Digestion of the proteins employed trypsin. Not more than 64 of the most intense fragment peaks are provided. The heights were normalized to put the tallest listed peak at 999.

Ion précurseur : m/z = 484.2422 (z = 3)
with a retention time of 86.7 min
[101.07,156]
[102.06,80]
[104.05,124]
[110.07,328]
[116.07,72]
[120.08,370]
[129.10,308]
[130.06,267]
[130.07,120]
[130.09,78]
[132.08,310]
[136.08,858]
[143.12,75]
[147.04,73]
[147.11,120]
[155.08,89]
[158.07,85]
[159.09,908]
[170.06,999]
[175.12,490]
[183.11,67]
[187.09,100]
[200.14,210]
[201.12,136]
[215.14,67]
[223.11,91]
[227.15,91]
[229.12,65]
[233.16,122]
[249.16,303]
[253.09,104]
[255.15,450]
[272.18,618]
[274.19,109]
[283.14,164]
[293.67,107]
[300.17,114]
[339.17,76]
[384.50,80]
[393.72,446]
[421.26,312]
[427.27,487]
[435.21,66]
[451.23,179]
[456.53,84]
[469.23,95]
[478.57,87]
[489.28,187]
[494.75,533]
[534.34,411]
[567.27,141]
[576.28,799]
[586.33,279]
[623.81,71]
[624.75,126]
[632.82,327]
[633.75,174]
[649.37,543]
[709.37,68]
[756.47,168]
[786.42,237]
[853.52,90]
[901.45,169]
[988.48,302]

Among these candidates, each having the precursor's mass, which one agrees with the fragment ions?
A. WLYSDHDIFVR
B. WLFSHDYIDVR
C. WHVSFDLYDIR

Result: A, WLYSDHDIFVR. Matched ions (b and y): 14 for A, 5 for B and 2 for C.

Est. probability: 99%
Explained peaks: 110.07 Imm-H | 120.08 Imm-F | 136.08 Imm-Y | 159.09 Imm-W | 175.12 y1 | 201.12 int DI-CO | 229.12 int DI | 253.09 int DH | 272.18 a2 | 274.19 y2 | 300.17 b2 | 393.72 y6 2+ | 421.26 y3 | 451.23 y7 2+ | 478.57 parent-NH3 3+ | 494.75 y8 2+ | 534.34 y4 | 567.27 y9-H2O 2+ | 576.28 y9 2+ | 623.81 y10-H2O 2+ | 632.82 y10 2+ | 649.37 y5 | 786.42 y6 | 901.45 y7 | 988.48 y8